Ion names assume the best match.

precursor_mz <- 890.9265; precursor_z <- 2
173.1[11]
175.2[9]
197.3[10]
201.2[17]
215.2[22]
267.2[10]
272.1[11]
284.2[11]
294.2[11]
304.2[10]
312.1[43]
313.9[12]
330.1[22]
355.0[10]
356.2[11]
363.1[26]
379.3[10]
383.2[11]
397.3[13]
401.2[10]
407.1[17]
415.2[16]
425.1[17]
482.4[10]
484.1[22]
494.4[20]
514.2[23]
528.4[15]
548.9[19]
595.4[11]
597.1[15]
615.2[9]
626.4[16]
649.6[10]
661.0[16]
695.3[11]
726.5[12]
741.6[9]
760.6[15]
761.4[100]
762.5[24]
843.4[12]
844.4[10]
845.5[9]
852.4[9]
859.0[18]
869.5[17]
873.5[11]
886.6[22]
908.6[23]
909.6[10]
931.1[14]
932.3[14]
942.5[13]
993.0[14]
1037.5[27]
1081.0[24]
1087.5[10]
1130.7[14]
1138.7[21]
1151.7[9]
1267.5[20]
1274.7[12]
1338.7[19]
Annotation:
| m/z | ion |
|---|---|
| 175.2 | y(1) |
| 363.1 | y(3) |
| 494.4 | y(4) |
| 761.4 | y(7) |
| 908.6 | y(8) |
| 1037.5 | y(9) |
| 1138.7 | y(10) |
| 1267.5 | y(11) |
| 1338.7 | y(12) |
| 330.1 | b(3) |
| 514.2 | b(5) |
| 873.5 | b(8) |
| 312.1 | b(3)-H2O |
| 215.2 | a(2) |
| 415.2 | a(4) |
| 726.5 | b(7)-H2O or y(13)^2+ |
| 762.5 | y(7) 13C |
| 909.6 | y(8) 13C |
Peptide matches:
  EISIAETEM(ox)PGLMSTR: secure
Share of listed intensity explained: 43%; Bonds covered: 10 of 15; From protein: Adenosylhomocysteinase (ahcY, A9VYP7); Position in protein: 21-36; Observed mass: 1779.838 Da

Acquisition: Source species: Methylorubrum extorquens PA1. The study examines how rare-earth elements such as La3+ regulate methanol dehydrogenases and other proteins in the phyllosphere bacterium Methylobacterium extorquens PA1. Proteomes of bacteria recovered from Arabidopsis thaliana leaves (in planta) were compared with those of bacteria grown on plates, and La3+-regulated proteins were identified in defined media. Recorded for this sample: strain: PA1; material: bacterial cells. Digestion was done with trypsin. MS2 spectra: HCD, acquired on Orbitrap Fusion. Fragment m/z values are accurate only to about 0.5.